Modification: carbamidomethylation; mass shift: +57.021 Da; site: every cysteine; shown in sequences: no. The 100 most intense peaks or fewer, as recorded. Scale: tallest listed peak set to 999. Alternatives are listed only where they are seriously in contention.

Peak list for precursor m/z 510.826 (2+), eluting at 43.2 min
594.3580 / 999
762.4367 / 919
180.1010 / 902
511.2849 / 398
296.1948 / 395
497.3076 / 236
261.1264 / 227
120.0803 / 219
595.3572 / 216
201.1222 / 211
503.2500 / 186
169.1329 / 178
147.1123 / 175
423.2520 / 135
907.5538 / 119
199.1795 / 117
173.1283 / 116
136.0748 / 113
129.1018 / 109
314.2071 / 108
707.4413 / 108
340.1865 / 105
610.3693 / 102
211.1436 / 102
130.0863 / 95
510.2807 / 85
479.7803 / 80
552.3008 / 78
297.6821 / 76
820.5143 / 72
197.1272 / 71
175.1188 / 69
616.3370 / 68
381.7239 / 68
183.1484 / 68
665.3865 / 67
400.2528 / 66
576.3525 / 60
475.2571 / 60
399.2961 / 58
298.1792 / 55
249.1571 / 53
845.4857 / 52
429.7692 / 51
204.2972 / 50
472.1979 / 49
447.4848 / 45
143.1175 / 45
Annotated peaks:
147.11 y1
400.25 y4
497.31 y5
249.16 y5++
594.36 y6
297.68 y6++
707.44 y7
820.51 y8
907.55 y9
201.12 b2
314.21 b3
129.10 y1-H2O
130.09 y1-NH3
296.19 b3-H2O
173.13 a2
595.36 y6 13C
Best candidate: ISLLPPPGVK, 0.99
Share of listed intensity explained: 39%
Cleavages seen: 7 of 9
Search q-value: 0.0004
From protein: WD_REPEATS_REGION domain-containing protein (CELE_Y111B2A.12, E0R7L2)
Protein's organism: Caenorhabditis elegans
Precursor neutral mass: 1019.637 Da
Residues the ladder does not order: P7-V9

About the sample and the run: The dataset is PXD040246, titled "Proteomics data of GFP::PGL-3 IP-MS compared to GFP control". The sample material stems from Caenorhabditis elegans. Conditions of this sample: material: embryos; treatment: heat stress (26 °C); extract: GFP-Trap immunoprecipitation. Proteins were subjected to digestion with trypsin. Fragmentation by HCD; spectra measured on Orbitrap Exploris 480.